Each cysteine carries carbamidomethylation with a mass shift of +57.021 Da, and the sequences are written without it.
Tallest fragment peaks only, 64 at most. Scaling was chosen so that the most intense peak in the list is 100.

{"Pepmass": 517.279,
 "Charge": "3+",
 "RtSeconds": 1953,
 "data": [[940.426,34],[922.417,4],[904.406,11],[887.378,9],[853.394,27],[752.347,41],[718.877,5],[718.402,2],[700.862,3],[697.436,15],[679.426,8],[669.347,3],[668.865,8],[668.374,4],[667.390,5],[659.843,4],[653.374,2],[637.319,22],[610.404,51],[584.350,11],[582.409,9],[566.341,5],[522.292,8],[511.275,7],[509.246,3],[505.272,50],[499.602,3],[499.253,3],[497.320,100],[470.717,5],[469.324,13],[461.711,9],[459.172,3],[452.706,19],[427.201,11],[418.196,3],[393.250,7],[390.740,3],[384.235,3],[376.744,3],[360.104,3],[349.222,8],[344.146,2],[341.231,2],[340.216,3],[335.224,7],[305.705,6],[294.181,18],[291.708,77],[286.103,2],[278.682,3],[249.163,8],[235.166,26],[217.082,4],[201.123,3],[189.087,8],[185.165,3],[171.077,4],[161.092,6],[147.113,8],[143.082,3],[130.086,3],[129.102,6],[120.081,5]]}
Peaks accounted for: y1 +K = 147.113 | y2 +F = 294.181 | y3 +V = 393.250 | y4 +E = 522.292 | y5 +D = 637.319 | y6 +D = 752.347 | y7 +T = 853.394 | y7^2 = 427.201 | y8 +S = 940.426 | y8^2 = 470.717 | y13^2 = 718.877 | b3 +LAR = 341.231 | b5 +GV = 497.320 | b5^2 = 249.163 | b6 +I = 610.404 | b6^2 = 305.705 | b7 +S = 697.436 | b7^2 = 349.222 | y1-H2O = 129.102 | y1-NH3 = 130.086 | y7-H2O^2 = 418.196 | y8-H2O = 922.417 | y8-H2O^2 = 461.711 | b7-H2O = 679.426 | b7-H2O^2 = 340.216 | b8-H2O^2 = 390.740 | a5 = 469.324 | a6 = 582.409 | precursor-H2O^3 = 511.275 | internal ST-CO = 161.092 | internal ST-H2O = 171.077 | internal ST = 189.087 | internal IS = 201.123 | internal TD = 217.082 | internal DEV = 344.146 | internal DDE = 360.104 | internal ARGV = 384.235 | internal DDEV = 459.172 | immonium F = 120.081
Best hit: LARGVISTDDEVFK (prob. 99%)
Mods: none | Molecular formula: C68H112N18O23 | Explained intensity: 64% | Bond coverage: 11 of 13 | Neutral mass: 1548.815 Da | Residues whose order the peaks leave open: A2-R3, G4-V5

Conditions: Fragmentation | HCD. Material: synthetic peptides.